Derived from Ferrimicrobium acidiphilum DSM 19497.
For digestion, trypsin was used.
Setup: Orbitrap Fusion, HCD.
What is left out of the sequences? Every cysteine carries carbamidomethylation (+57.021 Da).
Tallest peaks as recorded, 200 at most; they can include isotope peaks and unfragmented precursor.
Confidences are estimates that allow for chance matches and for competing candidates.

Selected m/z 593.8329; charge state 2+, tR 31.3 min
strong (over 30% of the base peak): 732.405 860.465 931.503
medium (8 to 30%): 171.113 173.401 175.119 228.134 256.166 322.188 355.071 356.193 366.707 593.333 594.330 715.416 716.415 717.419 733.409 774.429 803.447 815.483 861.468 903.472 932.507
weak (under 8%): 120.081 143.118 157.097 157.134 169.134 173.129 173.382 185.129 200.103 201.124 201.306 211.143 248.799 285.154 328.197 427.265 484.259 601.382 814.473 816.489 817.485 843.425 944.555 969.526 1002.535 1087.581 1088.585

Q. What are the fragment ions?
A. 120.081 immonium F; 143.118 VA-CO internal; 157.097 b2+; 171.113 VA internal; 175.119 y1+; 200.103 AGA internal; 228.134 GVA internal; 256.166 b3+; 285.154 GVAG internal; 322.188 y2+; 366.707 y6++; 732.405 y6+; 733.409 y6+ iso1; 803.447 y7+; 860.465 y8+; 861.468 y8+ iso1; 931.503 y9+; 932.507 y9+ iso1; 1087.581 y11+; 1088.585 y11+ iso1

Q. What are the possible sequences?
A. VGVAGAPVVDFR
Estimated confidence: near certain, 99%

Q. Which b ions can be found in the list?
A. b2 and b3.